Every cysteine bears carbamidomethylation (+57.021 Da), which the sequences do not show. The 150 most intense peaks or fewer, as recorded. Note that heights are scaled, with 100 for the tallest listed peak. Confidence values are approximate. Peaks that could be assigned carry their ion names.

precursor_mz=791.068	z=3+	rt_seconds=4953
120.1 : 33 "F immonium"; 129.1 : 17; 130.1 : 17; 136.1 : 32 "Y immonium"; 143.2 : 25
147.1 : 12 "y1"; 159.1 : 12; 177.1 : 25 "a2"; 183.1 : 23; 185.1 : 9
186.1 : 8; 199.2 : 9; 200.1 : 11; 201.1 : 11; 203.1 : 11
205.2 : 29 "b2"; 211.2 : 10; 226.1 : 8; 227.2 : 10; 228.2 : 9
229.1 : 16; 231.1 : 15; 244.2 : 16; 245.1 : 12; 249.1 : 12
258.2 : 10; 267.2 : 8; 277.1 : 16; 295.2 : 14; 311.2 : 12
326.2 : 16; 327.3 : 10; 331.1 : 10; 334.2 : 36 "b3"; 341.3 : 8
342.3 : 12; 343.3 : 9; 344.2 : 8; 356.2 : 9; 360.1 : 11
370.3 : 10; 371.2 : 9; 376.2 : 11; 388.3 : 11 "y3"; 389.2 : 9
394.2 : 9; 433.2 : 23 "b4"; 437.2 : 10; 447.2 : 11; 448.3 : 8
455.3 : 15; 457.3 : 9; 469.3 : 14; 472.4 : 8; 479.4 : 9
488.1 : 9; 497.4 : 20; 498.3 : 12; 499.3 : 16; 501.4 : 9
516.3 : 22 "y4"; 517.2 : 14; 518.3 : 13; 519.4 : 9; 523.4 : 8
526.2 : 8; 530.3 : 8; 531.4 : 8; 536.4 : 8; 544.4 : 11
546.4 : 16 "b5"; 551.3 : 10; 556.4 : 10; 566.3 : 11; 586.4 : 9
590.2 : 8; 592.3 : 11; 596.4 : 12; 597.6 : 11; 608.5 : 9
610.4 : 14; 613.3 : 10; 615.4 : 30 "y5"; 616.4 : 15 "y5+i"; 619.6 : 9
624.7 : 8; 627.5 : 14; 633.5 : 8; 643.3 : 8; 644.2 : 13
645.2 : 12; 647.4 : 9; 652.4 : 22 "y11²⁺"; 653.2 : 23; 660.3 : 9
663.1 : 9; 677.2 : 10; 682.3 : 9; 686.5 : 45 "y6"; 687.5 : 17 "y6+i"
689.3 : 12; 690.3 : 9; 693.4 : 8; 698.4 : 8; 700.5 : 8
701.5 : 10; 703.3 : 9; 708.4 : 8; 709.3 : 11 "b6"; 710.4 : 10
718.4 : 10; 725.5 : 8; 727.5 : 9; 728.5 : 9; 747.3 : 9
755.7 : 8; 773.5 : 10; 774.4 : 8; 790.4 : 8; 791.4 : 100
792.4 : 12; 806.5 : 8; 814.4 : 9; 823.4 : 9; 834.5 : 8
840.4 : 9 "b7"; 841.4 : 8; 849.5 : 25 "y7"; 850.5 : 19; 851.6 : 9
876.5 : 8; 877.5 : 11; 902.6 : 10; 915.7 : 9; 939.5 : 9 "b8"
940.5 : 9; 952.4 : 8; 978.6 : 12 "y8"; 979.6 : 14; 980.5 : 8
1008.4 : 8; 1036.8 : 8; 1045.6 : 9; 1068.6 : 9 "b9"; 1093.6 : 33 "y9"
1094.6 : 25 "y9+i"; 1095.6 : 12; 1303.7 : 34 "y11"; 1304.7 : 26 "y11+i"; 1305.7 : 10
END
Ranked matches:
1. GFEVLYMVEPIDEYAVQQLK: 99%
Modified residues: none; Matched intensity: 28%; Backbone bonds with an ion: 16 of 19; Source protein: Histidine kinase/HSP90-like ATPase domain-containing protein (A0A913WZW4); Protein's organism: Exaiptasia diaphana; Residues whose order the peaks leave open: G1-F2, P10-I11, Q18-L19

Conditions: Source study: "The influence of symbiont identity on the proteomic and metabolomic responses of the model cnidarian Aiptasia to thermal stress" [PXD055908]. Sample from Exaiptasia diaphana. Conditions of this sample: material: host tissue fraction (symbionts removed). Protein cleavage by trypsin. Instrument used: Orbitrap Fusion Lumos. Fragmentation used: HCD. Expect fragment mass errors of up to 0.5 m/z.